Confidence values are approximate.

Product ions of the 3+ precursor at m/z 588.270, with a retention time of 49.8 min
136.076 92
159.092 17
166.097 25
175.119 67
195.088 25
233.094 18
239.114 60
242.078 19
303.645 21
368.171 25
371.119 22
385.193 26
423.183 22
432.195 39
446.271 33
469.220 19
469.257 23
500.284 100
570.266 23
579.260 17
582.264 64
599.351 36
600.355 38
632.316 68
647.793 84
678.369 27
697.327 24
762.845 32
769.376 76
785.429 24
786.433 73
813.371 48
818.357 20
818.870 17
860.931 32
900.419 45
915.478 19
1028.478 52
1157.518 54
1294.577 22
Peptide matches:
- HTMVHEQMHYFFR (99%)
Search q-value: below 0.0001
Source protein: Citrate synthase (Pden_3716, A1B8D9)
Measured neutral mass: 1761.788 Da
Annotated peaks: 136.08 [Imm-Y]; 175.12 [y1]; 233.09 [internal TM]; 239.11 [b2]; 303.65 [b5++]; 368.17 [b6++]; 385.19 [y5++]; 432.20 [b7++]; 469.22 [b4]; 469.26 [y3]; 579.26 [y8++]; 582.26 [p-H2O+++]; 632.32 [y4]; 647.79 [y9++]; 697.33 [y10++]; 762.85 [y11++]; 769.38 [y5]; 813.37 [y12++]; 900.42 [y6]; 1028.48 [y7]; 1157.52 [y8]; 1294.58 [y9]

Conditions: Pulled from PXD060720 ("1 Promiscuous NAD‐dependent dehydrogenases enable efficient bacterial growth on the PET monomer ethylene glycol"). Taxonomy: Paracoccus denitrificans SD1. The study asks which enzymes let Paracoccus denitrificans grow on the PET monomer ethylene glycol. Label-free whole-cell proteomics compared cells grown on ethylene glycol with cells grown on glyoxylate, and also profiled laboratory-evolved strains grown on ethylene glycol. The sample: material: cells. Protein cleavage by trypsin. The measurements used Orbitrap Exploris 480 as the mass spectrometer and HCD for fragmentation.